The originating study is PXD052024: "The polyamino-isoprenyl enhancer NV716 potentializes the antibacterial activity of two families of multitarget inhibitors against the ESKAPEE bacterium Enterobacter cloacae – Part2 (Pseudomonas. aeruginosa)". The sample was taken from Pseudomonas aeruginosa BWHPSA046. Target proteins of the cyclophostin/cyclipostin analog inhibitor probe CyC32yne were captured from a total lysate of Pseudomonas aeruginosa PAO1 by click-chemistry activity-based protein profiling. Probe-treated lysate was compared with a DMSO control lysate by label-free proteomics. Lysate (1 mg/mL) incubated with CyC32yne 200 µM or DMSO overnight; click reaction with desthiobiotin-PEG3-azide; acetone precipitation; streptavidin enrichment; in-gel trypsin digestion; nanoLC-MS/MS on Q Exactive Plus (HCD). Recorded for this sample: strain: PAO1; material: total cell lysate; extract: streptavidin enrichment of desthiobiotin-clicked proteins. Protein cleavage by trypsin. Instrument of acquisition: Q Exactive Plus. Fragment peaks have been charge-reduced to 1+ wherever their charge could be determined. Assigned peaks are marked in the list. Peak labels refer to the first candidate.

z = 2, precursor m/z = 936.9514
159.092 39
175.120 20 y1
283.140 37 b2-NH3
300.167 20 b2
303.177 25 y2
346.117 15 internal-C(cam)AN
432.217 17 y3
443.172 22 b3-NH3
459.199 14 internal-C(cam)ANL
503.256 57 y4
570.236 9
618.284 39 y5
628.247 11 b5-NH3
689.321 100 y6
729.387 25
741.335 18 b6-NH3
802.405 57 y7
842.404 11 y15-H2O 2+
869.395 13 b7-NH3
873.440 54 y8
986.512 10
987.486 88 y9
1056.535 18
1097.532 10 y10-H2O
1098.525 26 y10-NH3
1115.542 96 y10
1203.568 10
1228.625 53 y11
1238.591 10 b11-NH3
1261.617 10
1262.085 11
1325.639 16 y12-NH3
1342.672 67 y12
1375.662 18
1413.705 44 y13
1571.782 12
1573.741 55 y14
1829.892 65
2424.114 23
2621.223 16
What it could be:
1) K(carb)QC(cam)ANLQNAIADAEQR - medium
2) (carb)-KQC(cam)ANLQNAIADAEQR - very low
Organism: Homo sapiens